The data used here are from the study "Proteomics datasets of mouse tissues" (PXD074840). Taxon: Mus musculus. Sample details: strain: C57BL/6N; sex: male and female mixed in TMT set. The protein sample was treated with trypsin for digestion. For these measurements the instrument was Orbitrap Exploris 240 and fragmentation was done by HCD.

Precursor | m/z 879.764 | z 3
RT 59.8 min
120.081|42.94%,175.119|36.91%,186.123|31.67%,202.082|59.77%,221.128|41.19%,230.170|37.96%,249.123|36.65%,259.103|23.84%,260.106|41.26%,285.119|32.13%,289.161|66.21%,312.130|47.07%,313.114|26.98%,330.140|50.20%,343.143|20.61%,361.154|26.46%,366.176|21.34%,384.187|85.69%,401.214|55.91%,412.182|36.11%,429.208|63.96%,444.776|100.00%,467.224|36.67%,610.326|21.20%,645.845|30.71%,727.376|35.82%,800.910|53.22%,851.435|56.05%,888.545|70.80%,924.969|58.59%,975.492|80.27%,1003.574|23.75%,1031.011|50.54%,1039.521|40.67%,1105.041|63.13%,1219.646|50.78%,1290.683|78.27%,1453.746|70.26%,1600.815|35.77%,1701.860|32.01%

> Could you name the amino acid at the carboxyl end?
That is arginine (R).

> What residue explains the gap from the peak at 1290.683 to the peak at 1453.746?
The gap equals 163.063 and corresponds to tyrosine (Y), which has a residue mass of 163.063.

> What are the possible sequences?
1. AGSNVMQTFTFYASEDK[TMT6plex]LENR	99%

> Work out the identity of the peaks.
F immonium 120.081
y1 175.119
int. SN 202.082
int. TF-CO 221.128
tag ion 230.170
int. TF 249.123
int. GSN 259.103
int. MQ 260.106
y2 289.161
b4-H2O 312.130
b4-NH3 313.114
b4 330.140
int. MQT-H2O 343.143
int. MQT 361.154
a5 401.214
b5-NH3 412.182
b5 429.208
y5 2+ 444.776
y8 2+ 610.326
y9 2+ 645.845
y10 2+ 727.376
y11 2+ 800.910
y12 2+ 851.435
y5 888.545
y13 2+ 924.969
y14 2+ 975.492
y6 1003.574
y15-NH3 2+ 1031.011
y15 2+ 1039.521
y16 2+ 1105.041
y8 1219.646
y9 1290.683
y10 1453.746
y11 1600.815
y12 1701.860

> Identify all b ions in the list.
b4 and b5.

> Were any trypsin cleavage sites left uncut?
1 altogether: after K17.

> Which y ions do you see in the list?
y1, y2, y5, y6, y8, y9, y10, y11, y12, y13, y14, y15 and y16.

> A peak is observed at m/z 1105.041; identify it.
m/z 1105.041: y16 2+, the last 16 residues (MQTFTFYASEDKLENR), charge 2+.